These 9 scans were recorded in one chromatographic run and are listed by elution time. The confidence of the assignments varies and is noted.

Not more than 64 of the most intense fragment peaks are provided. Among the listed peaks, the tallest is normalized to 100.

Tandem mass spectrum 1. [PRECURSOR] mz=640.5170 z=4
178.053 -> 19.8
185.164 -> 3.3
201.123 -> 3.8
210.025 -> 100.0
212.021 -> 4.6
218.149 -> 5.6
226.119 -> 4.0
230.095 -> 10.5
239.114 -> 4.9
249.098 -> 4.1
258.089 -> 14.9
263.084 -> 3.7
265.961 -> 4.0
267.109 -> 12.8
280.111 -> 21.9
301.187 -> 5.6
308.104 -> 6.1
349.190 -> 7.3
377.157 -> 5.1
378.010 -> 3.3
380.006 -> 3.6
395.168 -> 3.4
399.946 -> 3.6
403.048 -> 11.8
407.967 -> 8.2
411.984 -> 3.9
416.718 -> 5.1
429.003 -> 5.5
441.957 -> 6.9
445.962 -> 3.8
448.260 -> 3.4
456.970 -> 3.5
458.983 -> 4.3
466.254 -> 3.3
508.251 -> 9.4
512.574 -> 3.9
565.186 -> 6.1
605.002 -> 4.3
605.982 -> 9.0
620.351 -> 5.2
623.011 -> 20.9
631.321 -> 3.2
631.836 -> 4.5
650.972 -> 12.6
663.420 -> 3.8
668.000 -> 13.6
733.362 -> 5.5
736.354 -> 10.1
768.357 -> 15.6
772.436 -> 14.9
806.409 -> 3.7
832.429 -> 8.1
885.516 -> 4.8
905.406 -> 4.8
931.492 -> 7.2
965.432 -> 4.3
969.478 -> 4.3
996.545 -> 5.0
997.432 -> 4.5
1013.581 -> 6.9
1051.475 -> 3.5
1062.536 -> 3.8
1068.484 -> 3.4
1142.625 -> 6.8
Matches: {"C[+57.0215]FPC[+57.0215]PSGGC[+57.0215]PQM[+15.9949]GHYADRYPGK at M+1": 0.90}
Matched intensity: 19%
Bonds covered: 8 of 21
Measured neutral mass: 2558.039 Da (M+1 peak)
Identified fragments:
178.053 -> 19.8 ?
185.164 -> 3.3 ?
201.123 -> 3.8 ?
210.025 -> 100.0 ?
212.021 -> 4.6 ?
218.149 -> 5.6 ?
226.119 -> 4.0 ?
230.095 -> 10.5 ?
239.114 -> 4.9 ?
249.098 -> 4.1 ?
258.089 -> 14.9 ?
263.084 -> 3.7 ?
265.961 -> 4.0 ?
267.109 -> 12.8 ?
280.111 -> 21.9 a2
301.187 -> 5.6 y3
308.104 -> 6.1 b2
349.190 -> 7.3 ?
377.157 -> 5.1 a3
378.010 -> 3.3 ?
380.006 -> 3.6 ?
395.168 -> 3.4 ?
399.946 -> 3.6 ?
403.048 -> 11.8 ?
407.967 -> 8.2 ?
411.984 -> 3.9 ?
416.718 -> 5.1 ?
429.003 -> 5.5 ?
441.957 -> 6.9 ?
445.962 -> 3.8 ?
448.260 -> 3.4 ?
456.970 -> 3.5 ?
458.983 -> 4.3 ?
466.254 -> 3.3 ?
508.251 -> 9.4 ?
512.574 -> 3.9 y13+++
565.186 -> 6.1 b4
605.002 -> 4.3 ?
605.982 -> 9.0 ?
620.351 -> 5.2 y5
623.011 -> 20.9 ?
631.321 -> 3.2 ?
631.836 -> 4.5 ?
650.972 -> 12.6 ?
663.420 -> 3.8 ?
668.000 -> 13.6 ?
733.362 -> 5.5 ?
736.354 -> 10.1 y13-CH4SO++
768.357 -> 15.6 y13++
772.436 -> 14.9 ?
806.409 -> 3.7 y7
832.429 -> 8.1 ?
885.516 -> 4.8 ?
905.406 -> 4.8 y16++
931.492 -> 7.2 ?
965.432 -> 4.3 y18-CH4SO++
969.478 -> 4.3 y8
996.545 -> 5.0 ?
997.432 -> 4.5 y18++
1013.581 -> 6.9 ?
1051.475 -> 3.5 ?
1062.536 -> 3.8 ?
1068.484 -> 3.4 ?
1142.625 -> 6.8 ?

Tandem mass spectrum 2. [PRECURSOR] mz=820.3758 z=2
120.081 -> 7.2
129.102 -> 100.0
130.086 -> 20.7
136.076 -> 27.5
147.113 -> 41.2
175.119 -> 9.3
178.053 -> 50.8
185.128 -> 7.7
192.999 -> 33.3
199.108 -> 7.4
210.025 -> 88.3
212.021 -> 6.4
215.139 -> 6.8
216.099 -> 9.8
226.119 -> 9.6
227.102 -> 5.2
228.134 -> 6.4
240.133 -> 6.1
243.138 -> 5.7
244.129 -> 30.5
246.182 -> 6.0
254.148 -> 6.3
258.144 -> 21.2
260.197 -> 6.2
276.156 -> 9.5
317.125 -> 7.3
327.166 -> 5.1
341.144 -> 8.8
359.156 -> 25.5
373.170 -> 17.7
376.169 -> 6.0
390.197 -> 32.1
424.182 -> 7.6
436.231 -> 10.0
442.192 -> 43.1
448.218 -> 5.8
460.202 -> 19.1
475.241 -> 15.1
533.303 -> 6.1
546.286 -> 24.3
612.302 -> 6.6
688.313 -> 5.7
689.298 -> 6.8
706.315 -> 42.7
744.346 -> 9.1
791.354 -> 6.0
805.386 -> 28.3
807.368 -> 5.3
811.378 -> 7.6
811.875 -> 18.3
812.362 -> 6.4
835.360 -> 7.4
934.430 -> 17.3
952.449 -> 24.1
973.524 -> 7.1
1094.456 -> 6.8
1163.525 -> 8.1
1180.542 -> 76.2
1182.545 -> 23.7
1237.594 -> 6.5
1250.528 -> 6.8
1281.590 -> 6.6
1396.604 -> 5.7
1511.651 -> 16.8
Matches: {"KDDTPMFVC[+57.0215]GVNEK": 0.99}
Matched intensity: 63%
Bonds covered: 11 of 13
Measured neutral mass: 1638.737 Da
Identified fragments:
120.081 -> 7.2 immonium F
129.102 -> 100.0 y1-H2O
130.086 -> 20.7 y1-NH3
136.076 -> 27.5 ?
147.113 -> 41.2 y1
175.119 -> 9.3 ?
178.053 -> 50.8 ?
185.128 -> 7.7 ?
192.999 -> 33.3 ?
199.108 -> 7.4 int(TP)
210.025 -> 88.3 ?
212.021 -> 6.4 ?
215.139 -> 6.8 ?
216.099 -> 9.8 ?
226.119 -> 9.6 b2-H2O
227.102 -> 5.2 b2-NH3
228.134 -> 6.4 ?
240.133 -> 6.1 ?
243.138 -> 5.7 ?
244.129 -> 30.5 b2
246.182 -> 6.0 ?
254.148 -> 6.3 ?
258.144 -> 21.2 y2-H2O
260.197 -> 6.2 ?
276.156 -> 9.5 y2
317.125 -> 7.3 int(VC[+57.0215]G)
327.166 -> 5.1 ?
341.144 -> 8.8 b3-H2O
359.156 -> 25.5 b3
373.170 -> 17.7 y3-NH3
376.169 -> 6.0 int(PMF)
390.197 -> 32.1 y3
424.182 -> 7.6 ?
436.231 -> 10.0 ?
442.192 -> 43.1 b4-H2O
448.218 -> 5.8 ?
460.202 -> 19.1 b4
475.241 -> 15.1 ?
533.303 -> 6.1 ?
546.286 -> 24.3 y5
612.302 -> 6.6 ?
688.313 -> 5.7 y6-H2O
689.298 -> 6.8 y6-NH3
706.315 -> 42.7 y6
744.346 -> 9.1 ?
791.354 -> 6.0 ?
805.386 -> 28.3 y7
807.368 -> 5.3 a7
811.378 -> 7.6 precursor-H2O++
811.875 -> 18.3 ?
812.362 -> 6.4 ?
835.360 -> 7.4 b7
934.430 -> 17.3 b8
952.449 -> 24.1 y8
973.524 -> 7.1 ?
1094.456 -> 6.8 b9
1163.525 -> 8.1 y10-NH3
1180.542 -> 76.2 y10
1182.545 -> 23.7 ?
1237.594 -> 6.5 ?
1250.528 -> 6.8 ?
1281.590 -> 6.6 y11
1396.604 -> 5.7 y12
1511.651 -> 16.8 y13

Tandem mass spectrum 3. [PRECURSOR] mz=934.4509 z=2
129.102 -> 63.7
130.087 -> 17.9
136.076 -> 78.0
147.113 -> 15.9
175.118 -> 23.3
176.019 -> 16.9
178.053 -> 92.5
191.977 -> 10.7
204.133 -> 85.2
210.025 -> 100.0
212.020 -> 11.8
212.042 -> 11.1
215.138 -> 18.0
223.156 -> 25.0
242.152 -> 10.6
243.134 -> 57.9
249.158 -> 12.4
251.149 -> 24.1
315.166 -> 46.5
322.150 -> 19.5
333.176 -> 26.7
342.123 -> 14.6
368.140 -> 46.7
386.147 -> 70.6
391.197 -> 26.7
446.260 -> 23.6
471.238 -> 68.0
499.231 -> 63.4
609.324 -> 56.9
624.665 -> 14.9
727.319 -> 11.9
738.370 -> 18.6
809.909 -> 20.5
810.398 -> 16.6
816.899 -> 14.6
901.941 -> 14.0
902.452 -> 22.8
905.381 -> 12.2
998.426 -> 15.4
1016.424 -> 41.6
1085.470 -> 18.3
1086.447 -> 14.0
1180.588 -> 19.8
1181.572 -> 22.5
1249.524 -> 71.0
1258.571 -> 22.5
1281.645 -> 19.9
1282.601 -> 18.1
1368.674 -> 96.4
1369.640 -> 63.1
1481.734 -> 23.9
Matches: {"M[+15.9949]THISTGGGASLEYLEGK at M+1": 0.99}
Matched intensity: 60%
Bonds covered: 11 of 17
Measured neutral mass: 1866.887 Da (M+1 peak)
Identified fragments:
129.102 -> 63.7 y1-H2O
130.087 -> 17.9 y1-NH3
136.076 -> 78.0 immonium Y
147.113 -> 15.9 y1
175.118 -> 23.3 ?
176.019 -> 16.9 ?
178.053 -> 92.5 ?
191.977 -> 10.7 ?
204.133 -> 85.2 y2
210.025 -> 100.0 ?
212.020 -> 11.8 ?
212.042 -> 11.1 ?
215.138 -> 18.0 int(LE-CO)
223.156 -> 25.0 int(HI-CO)
242.152 -> 10.6 ?
243.134 -> 57.9 int(LE)
249.158 -> 12.4 ?
251.149 -> 24.1 int(HI)
315.166 -> 46.5 y3-H2O
322.150 -> 19.5 b3-CH4SO
333.176 -> 26.7 y3
342.123 -> 14.6 ?
368.140 -> 46.7 b3-H2O
386.147 -> 70.6 b3
391.197 -> 26.7 ?
446.260 -> 23.6 y4
471.238 -> 68.0 a4
499.231 -> 63.4 b4
609.324 -> 56.9 y5
624.665 -> 14.9 ?
727.319 -> 11.9 ?
738.370 -> 18.6 y6
809.909 -> 20.5 y16++
810.398 -> 16.6 ?
816.899 -> 14.6 ?
901.941 -> 14.0 ?
902.452 -> 22.8 ?
905.381 -> 12.2 ?
998.426 -> 15.4 b11-H2O
1016.424 -> 41.6 ?
1085.470 -> 18.3 ?
1086.447 -> 14.0 ?
1180.588 -> 19.8 y12
1181.572 -> 22.5 ?
1249.524 -> 71.0 ?
1258.571 -> 22.5 b13
1281.645 -> 19.9 y13
1282.601 -> 18.1 ?
1368.674 -> 96.4 y14
1369.640 -> 63.1 ?
1481.734 -> 23.9 y15

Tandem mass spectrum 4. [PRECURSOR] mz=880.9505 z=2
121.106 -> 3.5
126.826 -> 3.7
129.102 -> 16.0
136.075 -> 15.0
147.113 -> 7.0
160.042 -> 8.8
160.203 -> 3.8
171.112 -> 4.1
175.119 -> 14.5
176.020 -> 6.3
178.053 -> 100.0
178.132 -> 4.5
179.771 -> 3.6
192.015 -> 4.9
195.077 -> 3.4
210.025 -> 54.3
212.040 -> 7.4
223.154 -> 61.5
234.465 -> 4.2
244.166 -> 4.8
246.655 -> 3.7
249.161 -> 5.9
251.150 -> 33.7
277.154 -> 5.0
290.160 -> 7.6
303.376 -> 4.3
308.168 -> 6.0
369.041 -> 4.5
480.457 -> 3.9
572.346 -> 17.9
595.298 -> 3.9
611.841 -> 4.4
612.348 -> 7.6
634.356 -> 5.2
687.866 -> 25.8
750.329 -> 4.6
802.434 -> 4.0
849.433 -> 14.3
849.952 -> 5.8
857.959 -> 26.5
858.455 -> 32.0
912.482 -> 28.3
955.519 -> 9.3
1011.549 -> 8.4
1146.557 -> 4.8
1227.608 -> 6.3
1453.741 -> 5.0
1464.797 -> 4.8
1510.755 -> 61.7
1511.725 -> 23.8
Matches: {"HIGPETDVPAGD[+14.0157]IGVGGR": 0.15, "HIGPETDVPAGDIGVGGR[+14.0157]": 0.10, "something else": 0.75}
Same sequence; the site is what is uncertain.
Measured neutral mass: 1759.886 Da
Identified fragments (top candidate):
121.106 -> 3.5 ?
126.826 -> 3.7 ?
129.102 -> 16.0 ?
136.075 -> 15.0 ?
147.113 -> 7.0 ?
160.042 -> 8.8 ?
160.203 -> 3.8 ?
171.112 -> 4.1 ?
175.119 -> 14.5 y1
176.020 -> 6.3 ?
178.053 -> 100.0 ?
178.132 -> 4.5 ?
179.771 -> 3.6 ?
192.015 -> 4.9 ?
195.077 -> 3.4 ?
210.025 -> 54.3 ?
212.040 -> 7.4 ?
223.154 -> 61.5 a2
234.465 -> 4.2 ?
244.166 -> 4.8 ?
246.655 -> 3.7 ?
249.161 -> 5.9 ?
251.150 -> 33.7 b2
277.154 -> 5.0 ?
290.160 -> 7.6 b3-H2O
303.376 -> 4.3 ?
308.168 -> 6.0 b3
369.041 -> 4.5 ?
480.457 -> 3.9 ?
572.346 -> 17.9 ?
595.298 -> 3.9 ?
611.841 -> 4.4 ?
612.348 -> 7.6 ?
634.356 -> 5.2 ?
687.866 -> 25.8 ?
750.329 -> 4.6 b7
802.434 -> 4.0 ?
849.433 -> 14.3 ?
849.952 -> 5.8 ?
857.959 -> 26.5 ?
858.455 -> 32.0 ?
912.482 -> 28.3 y10
955.519 -> 9.3 ?
1011.549 -> 8.4 y11
1146.557 -> 4.8 ?
1227.608 -> 6.3 y13
1453.741 -> 5.0 y15
1464.797 -> 4.8 ?
1510.755 -> 61.7 y16
1511.725 -> 23.8 b16-H2O

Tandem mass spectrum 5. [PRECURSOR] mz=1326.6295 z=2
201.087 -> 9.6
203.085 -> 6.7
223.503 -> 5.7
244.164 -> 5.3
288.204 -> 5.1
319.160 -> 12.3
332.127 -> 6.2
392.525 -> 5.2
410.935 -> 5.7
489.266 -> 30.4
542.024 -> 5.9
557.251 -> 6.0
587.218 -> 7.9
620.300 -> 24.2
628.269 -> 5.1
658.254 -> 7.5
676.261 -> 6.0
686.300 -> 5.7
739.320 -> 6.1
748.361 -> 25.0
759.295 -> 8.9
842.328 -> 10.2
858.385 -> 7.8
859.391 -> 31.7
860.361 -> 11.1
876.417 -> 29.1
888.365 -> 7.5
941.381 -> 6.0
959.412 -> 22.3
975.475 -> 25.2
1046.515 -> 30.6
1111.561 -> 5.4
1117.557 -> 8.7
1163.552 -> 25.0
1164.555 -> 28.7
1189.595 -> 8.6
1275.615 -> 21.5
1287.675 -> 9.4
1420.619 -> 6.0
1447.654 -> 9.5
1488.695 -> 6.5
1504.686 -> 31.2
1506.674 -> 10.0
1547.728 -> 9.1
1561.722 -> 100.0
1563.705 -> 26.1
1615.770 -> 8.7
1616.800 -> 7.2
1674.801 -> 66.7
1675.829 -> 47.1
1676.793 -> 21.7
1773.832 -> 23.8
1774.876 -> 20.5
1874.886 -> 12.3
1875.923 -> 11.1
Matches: {"AMAESDATTVIGGGDSAAAVQQMGLGDK at M+1": 0.99}
Matched intensity: 63%
Bonds covered: 17 of 27
Measured neutral mass: 2651.244 Da (M+1 peak)
Identified fragments:
201.087 -> 9.6 int(AE)
203.085 -> 6.7 b2
223.503 -> 5.7 ?
244.164 -> 5.3 ?
288.204 -> 5.1 ?
319.160 -> 12.3 y3
332.127 -> 6.2 int(MAE)
392.525 -> 5.2 ?
410.935 -> 5.7 ?
489.266 -> 30.4 y5
542.024 -> 5.9 ?
557.251 -> 6.0 ?
587.218 -> 7.9 b6-H2O
620.300 -> 24.2 y6
628.269 -> 5.1 ?
658.254 -> 7.5 b7-H2O
676.261 -> 6.0 b7
686.300 -> 5.7 ?
739.320 -> 6.1 ?
748.361 -> 25.0 y7
759.295 -> 8.9 b8-H2O
842.328 -> 10.2 ?
858.385 -> 7.8 ?
859.391 -> 31.7 y8-NH3
860.361 -> 11.1 b9-H2O
876.417 -> 29.1 y8
888.365 -> 7.5 ?
941.381 -> 6.0 ?
959.412 -> 22.3 b10-H2O
975.475 -> 25.2 y9
1046.515 -> 30.6 y10
1111.561 -> 5.4 ?
1117.557 -> 8.7 y11
1163.552 -> 25.0 ?
1164.555 -> 28.7 ?
1189.595 -> 8.6 ?
1275.615 -> 21.5 y13
1287.675 -> 9.4 ?
1420.619 -> 6.0 ?
1447.654 -> 9.5 y15
1488.695 -> 6.5 ?
1504.686 -> 31.2 y16
1506.674 -> 10.0 ?
1547.728 -> 9.1 ?
1561.722 -> 100.0 y17
1563.705 -> 26.1 ?
1615.770 -> 8.7 ?
1616.800 -> 7.2 ?
1674.801 -> 66.7 y18
1675.829 -> 47.1 ?
1676.793 -> 21.7 ?
1773.832 -> 23.8 y19
1774.876 -> 20.5 ?
1874.886 -> 12.3 y20
1875.923 -> 11.1 ?

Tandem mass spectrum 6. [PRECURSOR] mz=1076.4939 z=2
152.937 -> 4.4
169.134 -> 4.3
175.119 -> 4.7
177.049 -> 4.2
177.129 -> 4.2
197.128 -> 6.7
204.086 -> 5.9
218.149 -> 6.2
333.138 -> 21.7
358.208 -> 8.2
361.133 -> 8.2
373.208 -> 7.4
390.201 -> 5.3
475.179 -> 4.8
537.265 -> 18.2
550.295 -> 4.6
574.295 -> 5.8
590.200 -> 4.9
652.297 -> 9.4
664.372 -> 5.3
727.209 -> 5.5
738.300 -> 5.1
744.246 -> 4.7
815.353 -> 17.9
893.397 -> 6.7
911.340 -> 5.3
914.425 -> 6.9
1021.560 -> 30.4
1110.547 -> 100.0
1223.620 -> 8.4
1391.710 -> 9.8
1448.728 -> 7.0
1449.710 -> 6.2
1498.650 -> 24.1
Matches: {"C[+71.0371]WNDNGPAIPVVYDFGDAK": 0.75, "something else": 0.25}
Measured neutral mass: 2150.973 Da
Identified fragments:
152.937 -> 4.4 ?
169.134 -> 4.3 int(PV-CO)
175.119 -> 4.7 ?
177.049 -> 4.2 ?
177.129 -> 4.2 ?
197.128 -> 6.7 int(PV)
204.086 -> 5.9 ?
218.149 -> 6.2 y2
333.138 -> 21.7 a2
358.208 -> 8.2 ?
361.133 -> 8.2 b2
373.208 -> 7.4 ?
390.201 -> 5.3 y4
475.179 -> 4.8 b3
537.265 -> 18.2 y5
550.295 -> 4.6 ?
574.295 -> 5.8 ?
590.200 -> 4.9 b4
652.297 -> 9.4 y6
664.372 -> 5.3 ?
727.209 -> 5.5 ?
738.300 -> 5.1 ?
744.246 -> 4.7 b6-NH3
815.353 -> 17.9 y7
893.397 -> 6.7 ?
911.340 -> 5.3 b8-H2O
914.425 -> 6.9 y8
1021.560 -> 30.4 ?
1110.547 -> 100.0 y10
1223.620 -> 8.4 y11
1391.710 -> 9.8 y13
1448.728 -> 7.0 y14
1449.710 -> 6.2 ?
1498.650 -> 24.1 ?

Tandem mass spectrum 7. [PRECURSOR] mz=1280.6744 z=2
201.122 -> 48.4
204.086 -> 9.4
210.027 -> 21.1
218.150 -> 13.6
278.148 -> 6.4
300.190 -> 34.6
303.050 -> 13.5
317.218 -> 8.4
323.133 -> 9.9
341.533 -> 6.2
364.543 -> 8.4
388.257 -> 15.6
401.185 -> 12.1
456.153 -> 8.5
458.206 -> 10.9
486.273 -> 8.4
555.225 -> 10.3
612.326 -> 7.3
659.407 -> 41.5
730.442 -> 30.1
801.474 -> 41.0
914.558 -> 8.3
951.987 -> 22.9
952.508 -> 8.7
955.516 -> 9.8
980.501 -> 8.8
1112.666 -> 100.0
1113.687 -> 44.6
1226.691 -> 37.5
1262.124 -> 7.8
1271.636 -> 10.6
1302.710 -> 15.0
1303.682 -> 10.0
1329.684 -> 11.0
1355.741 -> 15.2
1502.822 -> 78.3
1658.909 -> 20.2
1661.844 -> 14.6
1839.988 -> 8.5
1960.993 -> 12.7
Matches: {"TVVWNGPM[+15.9949]GVFENPTLAAGTLAVAK at M+1": 0.85, "TVVWN[+0.9840]GPM[+15.9949]GVFENPTLAAGTLAVAK": 0.10}
The 1 Da shift has two readings: isotope or deamidation.
Matched intensity: 69%
Bonds covered: 17 of 24
Measured neutral mass: 2559.334 Da (M+1 peak)
Identified fragments (top candidate):
201.122 -> 48.4 b2
204.086 -> 9.4 ?
210.027 -> 21.1 ?
218.150 -> 13.6 y2
278.148 -> 6.4 ?
300.190 -> 34.6 b3
303.050 -> 13.5 ?
317.218 -> 8.4 y3
323.133 -> 9.9 ?
341.533 -> 6.2 ?
364.543 -> 8.4 ?
388.257 -> 15.6 y4
401.185 -> 12.1 int(PM[+15.9949]GV)
456.153 -> 8.5 ?
458.206 -> 10.9 ?
486.273 -> 8.4 b4
555.225 -> 10.3 ?
612.326 -> 7.3 ?
659.407 -> 41.5 y7
730.442 -> 30.1 y8
801.474 -> 41.0 y9
914.558 -> 8.3 y10
951.987 -> 22.9 y19++
952.508 -> 8.7 ?
955.516 -> 9.8 ?
980.501 -> 8.8 y20++
1112.666 -> 100.0 y12
1113.687 -> 44.6 ?
1226.691 -> 37.5 y13
1262.124 -> 7.8 ?
1271.636 -> 10.6 precursor-NH3++
1302.710 -> 15.0 ?
1303.682 -> 10.0 ?
1329.684 -> 11.0 ?
1355.741 -> 15.2 y14
1502.822 -> 78.3 y15
1658.909 -> 20.2 y17
1661.844 -> 14.6 ?
1839.988 -> 8.5 ?
1960.993 -> 12.7 ?

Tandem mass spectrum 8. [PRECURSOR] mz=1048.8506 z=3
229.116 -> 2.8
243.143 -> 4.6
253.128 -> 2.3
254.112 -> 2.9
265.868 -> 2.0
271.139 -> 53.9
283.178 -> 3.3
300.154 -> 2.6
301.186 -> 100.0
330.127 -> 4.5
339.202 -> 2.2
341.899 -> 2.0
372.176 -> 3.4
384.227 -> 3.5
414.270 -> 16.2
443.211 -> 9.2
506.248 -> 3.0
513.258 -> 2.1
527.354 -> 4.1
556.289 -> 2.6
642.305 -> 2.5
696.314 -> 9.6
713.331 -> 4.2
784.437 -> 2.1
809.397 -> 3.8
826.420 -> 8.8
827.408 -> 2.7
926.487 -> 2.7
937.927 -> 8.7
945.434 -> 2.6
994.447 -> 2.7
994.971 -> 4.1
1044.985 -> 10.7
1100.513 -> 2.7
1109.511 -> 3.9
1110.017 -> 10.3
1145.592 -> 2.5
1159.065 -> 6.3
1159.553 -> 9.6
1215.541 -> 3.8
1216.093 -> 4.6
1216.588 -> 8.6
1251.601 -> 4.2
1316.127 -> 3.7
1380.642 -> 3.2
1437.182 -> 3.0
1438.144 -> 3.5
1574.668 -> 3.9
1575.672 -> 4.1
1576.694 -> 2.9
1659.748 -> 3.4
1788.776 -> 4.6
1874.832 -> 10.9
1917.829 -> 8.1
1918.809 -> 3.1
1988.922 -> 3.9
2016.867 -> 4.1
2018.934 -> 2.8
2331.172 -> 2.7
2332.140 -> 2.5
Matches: {"NGVIEEALVETIGC[+57.0215]SGMTHSAAMAGEILPGK at M+2": 0.90}
Matched intensity: 72%
Bonds covered: 14 of 30
Measured neutral mass: 3143.530 Da (M+2 peak)
Identified fragments:
229.116 -> 2.8 int(VE)
243.143 -> 4.6 a3
253.128 -> 2.3 b3-H2O
254.112 -> 2.9 b3-NH3
265.868 -> 2.0 ?
271.139 -> 53.9 b3
283.178 -> 3.3 y3-H2O
300.154 -> 2.6 int(GEI)
301.186 -> 100.0 y3
330.127 -> 4.5 int(EEA)
339.202 -> 2.2 ?
341.899 -> 2.0 ?
372.176 -> 3.4 int(IEE)
384.227 -> 3.5 b4
414.270 -> 16.2 y4
443.211 -> 9.2 int(IEEA)
506.248 -> 3.0 ?
513.258 -> 2.1 b5
527.354 -> 4.1 y5
556.289 -> 2.6 ?
642.305 -> 2.5 b6
696.314 -> 9.6 b7-NH3
713.331 -> 4.2 b7
784.437 -> 2.1 y8
809.397 -> 3.8 b8-NH3
826.420 -> 8.8 b8
827.408 -> 2.7 ?
926.487 -> 2.7 ?
937.927 -> 8.7 y19++
945.434 -> 2.6 ?
994.447 -> 2.7 ?
994.971 -> 4.1 ?
1044.985 -> 10.7 y21++
1100.513 -> 2.7 y22-H2O++
1109.511 -> 3.9 y22++
1110.017 -> 10.3 y22++ M+1
1145.592 -> 2.5 ?
1159.065 -> 6.3 y23++
1159.553 -> 9.6 ?
1215.541 -> 3.8 b24++
1216.093 -> 4.6 ?
1216.588 -> 8.6 ?
1251.601 -> 4.2 ?
1316.127 -> 3.7 ?
1380.642 -> 3.2 ?
1437.182 -> 3.0 ?
1438.144 -> 3.5 ?
1574.668 -> 3.9 ?
1575.672 -> 4.1 ?
1576.694 -> 2.9 ?
1659.748 -> 3.4 ?
1788.776 -> 4.6 ?
1874.832 -> 10.9 y19
1917.829 -> 8.1 ?
1918.809 -> 3.1 ?
1988.922 -> 3.9 ?
2016.867 -> 4.1 ?
2018.934 -> 2.8 ?
2331.172 -> 2.7 ?
2332.140 -> 2.5 ?

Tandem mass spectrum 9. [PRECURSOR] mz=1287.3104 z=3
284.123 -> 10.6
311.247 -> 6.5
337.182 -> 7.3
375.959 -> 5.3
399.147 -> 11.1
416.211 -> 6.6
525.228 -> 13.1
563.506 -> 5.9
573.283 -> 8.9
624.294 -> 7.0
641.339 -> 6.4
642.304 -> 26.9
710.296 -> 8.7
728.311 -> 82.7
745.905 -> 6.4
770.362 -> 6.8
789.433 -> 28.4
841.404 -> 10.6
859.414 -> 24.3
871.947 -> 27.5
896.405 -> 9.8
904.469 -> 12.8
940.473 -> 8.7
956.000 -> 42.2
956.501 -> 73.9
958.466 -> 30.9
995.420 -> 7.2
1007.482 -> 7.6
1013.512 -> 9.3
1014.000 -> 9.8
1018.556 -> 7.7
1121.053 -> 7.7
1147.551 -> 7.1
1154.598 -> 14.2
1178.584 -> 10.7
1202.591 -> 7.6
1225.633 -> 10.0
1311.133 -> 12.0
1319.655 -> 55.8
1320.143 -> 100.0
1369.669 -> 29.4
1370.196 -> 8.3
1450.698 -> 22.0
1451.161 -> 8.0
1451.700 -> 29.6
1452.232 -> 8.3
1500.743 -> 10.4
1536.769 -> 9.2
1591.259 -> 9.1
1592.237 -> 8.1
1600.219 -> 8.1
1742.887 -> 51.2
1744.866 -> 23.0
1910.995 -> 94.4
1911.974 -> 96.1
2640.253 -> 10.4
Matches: {"N[+0.9840]GSITSVQAVYVPADDLTDPAPATTFAHLDATTVLER at M+2": 0.90}
Matched intensity: 52%
Bonds covered: 10 of 36
Measured neutral mass: 3858.909 Da (M+2 peak)
Identified fragments:
284.123 -> 10.6 int(PAD)
311.247 -> 6.5 ?
337.182 -> 7.3 int(PAPA)
375.959 -> 5.3 ?
399.147 -> 11.1 int(PADD)
416.211 -> 6.6 int(TSVQ)
525.228 -> 13.1 ?
563.506 -> 5.9 ?
573.283 -> 8.9 ?
624.294 -> 7.0 ?
641.339 -> 6.4 ?
642.304 -> 26.9 b7-H2O
710.296 -> 8.7 ?
728.311 -> 82.7 ?
745.905 -> 6.4 ?
770.362 -> 6.8 b8-H2O
789.433 -> 28.4 y7
841.404 -> 10.6 b9-H2O
859.414 -> 24.3 b9
871.947 -> 27.5 y16++
896.405 -> 9.8 ?
904.469 -> 12.8 y8
940.473 -> 8.7 b10-H2O
956.000 -> 42.2 y18++
956.501 -> 73.9 y18++ M+1
958.466 -> 30.9 b10
995.420 -> 7.2 ?
1007.482 -> 7.6 ?
1013.512 -> 9.3 y19++
1014.000 -> 9.8 ?
1018.556 -> 7.7 ?
1121.053 -> 7.7 ?
1147.551 -> 7.1 ?
1154.598 -> 14.2 y10
1178.584 -> 10.7 ?
1202.591 -> 7.6 b12-H2O
1225.633 -> 10.0 y11
1311.133 -> 12.0 y25-NH3++
1319.655 -> 55.8 y25++
1320.143 -> 100.0 ?
1369.669 -> 29.4 ?
1370.196 -> 8.3 ?
1450.698 -> 22.0 y27++
1451.161 -> 8.0 ?
1451.700 -> 29.6 ?
1452.232 -> 8.3 ?
1500.743 -> 10.4 ?
1536.769 -> 9.2 ?
1591.259 -> 9.1 y30-NH3++
1592.237 -> 8.1 ?
1600.219 -> 8.1 ?
1742.887 -> 51.2 y16
1744.866 -> 23.0 ?
1910.995 -> 94.4 y18
1911.974 -> 96.1 ?
2640.253 -> 10.4 ?

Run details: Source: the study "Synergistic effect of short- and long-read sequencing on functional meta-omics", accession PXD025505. Sample conditions: organism: human gut metagenome; material: feces; clinical group: healthy; extract: protein fraction from sequential DNA/RNA/protein extraction, in-gel tryptic digest. Proteins were digested with trypsin. Instrument = Q Exactive HF.